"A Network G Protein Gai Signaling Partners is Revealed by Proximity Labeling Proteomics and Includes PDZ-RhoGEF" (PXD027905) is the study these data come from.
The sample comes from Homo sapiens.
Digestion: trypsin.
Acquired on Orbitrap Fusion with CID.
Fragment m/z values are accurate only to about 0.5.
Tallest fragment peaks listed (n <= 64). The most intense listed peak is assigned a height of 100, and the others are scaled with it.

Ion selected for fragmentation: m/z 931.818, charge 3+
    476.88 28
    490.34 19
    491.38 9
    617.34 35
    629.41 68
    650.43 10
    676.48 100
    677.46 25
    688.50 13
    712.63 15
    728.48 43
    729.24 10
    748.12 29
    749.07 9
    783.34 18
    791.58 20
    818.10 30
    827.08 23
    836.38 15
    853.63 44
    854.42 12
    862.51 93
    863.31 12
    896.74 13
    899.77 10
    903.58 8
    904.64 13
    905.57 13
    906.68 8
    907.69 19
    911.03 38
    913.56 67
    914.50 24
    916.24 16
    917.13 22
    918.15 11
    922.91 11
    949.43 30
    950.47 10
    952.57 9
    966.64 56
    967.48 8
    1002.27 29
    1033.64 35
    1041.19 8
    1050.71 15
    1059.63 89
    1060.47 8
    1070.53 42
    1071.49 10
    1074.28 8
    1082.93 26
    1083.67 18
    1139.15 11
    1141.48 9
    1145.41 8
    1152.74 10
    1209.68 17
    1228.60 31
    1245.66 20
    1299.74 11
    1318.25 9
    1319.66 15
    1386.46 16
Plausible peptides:
- [+229.1629]-RQDVPGPASSGAAAASAHAADWNK[+229.1629] - very high, 99%
Mods: a TMT 6/10/11-plex tag on the N-terminus and a TMT 6/10/11-plex tag on K24 | Formula: C114[13C]8H191N35[15N]2O38 | Explained intensity: 60% | Bonds covered: 11 of 23 | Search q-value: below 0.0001 | Source protein: Uveal autoantigen with coiled-coil domains and ankyrin repeats (UACA, Q9BZF9) | Protein positions: 10-33
Explained peaks: y2 (490.34), y3 (676.48), y4 (791.58), y5 (862.51), y7 (1070.53), y9 (1228.60), y10 (1299.74), y10++ (650.43), y20++ (1033.64), b3 (629.41), b4 (728.48), b15++ (783.34), b16++ (827.08), b19++ (966.64), b20++ (1002.27), b21++ (1059.63), b22++ (1152.74), b23++ (1209.68), y21-H2O++ (1074.28), b16-H2O++ (818.10), b17-H2O++ (853.63), b13++ or y12-H2O++ (712.63), b14++ or y13-H2O++ (748.12), b8 or b21-H2O++ (1050.71), y3 iso1 (677.46), y5 iso1 (863.31), y7 iso1 (1071.49)